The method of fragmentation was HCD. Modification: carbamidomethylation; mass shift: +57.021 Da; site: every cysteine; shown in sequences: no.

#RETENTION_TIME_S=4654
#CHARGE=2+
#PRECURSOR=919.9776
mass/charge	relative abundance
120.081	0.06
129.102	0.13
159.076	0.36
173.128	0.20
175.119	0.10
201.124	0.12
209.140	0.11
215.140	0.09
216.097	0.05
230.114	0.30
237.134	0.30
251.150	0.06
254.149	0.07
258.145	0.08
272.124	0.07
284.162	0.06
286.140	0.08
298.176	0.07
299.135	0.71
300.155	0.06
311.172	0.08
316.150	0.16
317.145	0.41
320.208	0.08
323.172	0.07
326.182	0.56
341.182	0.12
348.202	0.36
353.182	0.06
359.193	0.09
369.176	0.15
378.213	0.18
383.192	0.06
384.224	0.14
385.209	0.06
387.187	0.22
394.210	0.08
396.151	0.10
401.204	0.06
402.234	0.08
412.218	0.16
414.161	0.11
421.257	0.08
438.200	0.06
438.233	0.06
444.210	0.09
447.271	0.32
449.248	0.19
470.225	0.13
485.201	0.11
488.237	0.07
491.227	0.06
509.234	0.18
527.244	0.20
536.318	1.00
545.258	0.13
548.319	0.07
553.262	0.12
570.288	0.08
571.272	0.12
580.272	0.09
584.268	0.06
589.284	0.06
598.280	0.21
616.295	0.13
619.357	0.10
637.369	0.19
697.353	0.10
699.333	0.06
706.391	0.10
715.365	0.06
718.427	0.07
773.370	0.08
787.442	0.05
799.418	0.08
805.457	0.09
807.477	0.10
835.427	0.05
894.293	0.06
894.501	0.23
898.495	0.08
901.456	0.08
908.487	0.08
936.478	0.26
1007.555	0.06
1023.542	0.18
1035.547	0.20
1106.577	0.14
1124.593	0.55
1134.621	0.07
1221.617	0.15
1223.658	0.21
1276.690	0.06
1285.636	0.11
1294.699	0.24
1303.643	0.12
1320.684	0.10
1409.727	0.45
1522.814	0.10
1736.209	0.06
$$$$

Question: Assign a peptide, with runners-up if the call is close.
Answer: TGASIDAVTESGLTPLHVA (prob. 0.99)

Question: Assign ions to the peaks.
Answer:
  536.318 y(5)
  299.135 b(4)-H2O
  326.182 y(3)
  1124.593 y(11)
  1409.727 y(14)
  317.145 b(4)
  159.076 b(2)
  348.202 internal-PLH
  447.271 internal-PLHV
  230.114 b(3)
  237.134 internal-HV
  1294.699 y(13)
  894.501 y(9)
  387.187 internal-ASID
  598.280 b(7)-H2O
  1223.658 y(12)
  527.244 b(6)-H2O
  173.128 internal-SI-CO
  637.369 y(6)
  449.248 internal-TPLH
  1023.542 y(10)
  316.150 internal-SID
  412.218 b(5)-H2O
  1106.577 y(11)-H2O
  545.258 b(6)
  616.295 b(7)
  1303.643 b(14)
  201.124 internal-SI
  209.140 internal-HV-CO
  1285.636 b(14)-H2O
  1522.814 y(15)
  807.477 y(8)
  697.353 b(8)-H2O
  619.357 y(6)-H2O
  359.193 internal-SGLT
  215.140 internal-LT
  421.257 y(4)-H2O
  258.145 internal-SGL
  286.140 internal-DAV
  251.150 internal-LH
  1276.690 y(13)-H2O
  300.155 internal-IDA
  715.365 b(8)
  401.204 internal-AVTE
  216.097 internal-GAS

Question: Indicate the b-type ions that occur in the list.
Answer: b2, b3, b4, b6, b7, b8 and b14.

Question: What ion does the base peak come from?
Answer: Identity of m/z 536.318: y(5) - the last 5 residues (PLHVA), charge 1+.